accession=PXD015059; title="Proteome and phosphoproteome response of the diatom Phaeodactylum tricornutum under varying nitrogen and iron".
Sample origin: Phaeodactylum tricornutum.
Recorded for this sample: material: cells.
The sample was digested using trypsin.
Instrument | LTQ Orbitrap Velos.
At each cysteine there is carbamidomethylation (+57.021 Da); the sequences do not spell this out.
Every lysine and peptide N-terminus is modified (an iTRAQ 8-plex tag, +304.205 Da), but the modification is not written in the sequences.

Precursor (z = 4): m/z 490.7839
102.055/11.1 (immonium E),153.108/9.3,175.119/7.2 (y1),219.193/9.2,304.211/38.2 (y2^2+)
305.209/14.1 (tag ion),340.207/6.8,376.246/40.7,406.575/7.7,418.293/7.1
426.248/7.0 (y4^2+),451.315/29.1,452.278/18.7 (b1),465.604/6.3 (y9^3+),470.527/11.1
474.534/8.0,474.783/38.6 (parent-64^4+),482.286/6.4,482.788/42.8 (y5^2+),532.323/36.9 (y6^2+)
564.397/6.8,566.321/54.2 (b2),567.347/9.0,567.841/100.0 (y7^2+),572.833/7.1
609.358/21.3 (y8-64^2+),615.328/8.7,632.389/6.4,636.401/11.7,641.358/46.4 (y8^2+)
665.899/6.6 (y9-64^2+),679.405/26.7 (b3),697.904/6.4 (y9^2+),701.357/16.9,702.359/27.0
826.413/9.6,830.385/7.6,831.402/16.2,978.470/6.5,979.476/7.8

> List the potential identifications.
FNLM(ox)AVIEDKR, 0.99

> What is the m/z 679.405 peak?
m/z 679.405: b3, the first 3 residues (FNL), charge 1+.

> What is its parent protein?
Ubiquitin carboxyl-terminal hydrolase (PTTT1_LOCUS23676, A0A8J9S9I4), residues 236 to 246.

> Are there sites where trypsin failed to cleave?
1 missed, following K10.

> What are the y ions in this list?
y1, y2, y4, y5, y6, y7, y8 and y9.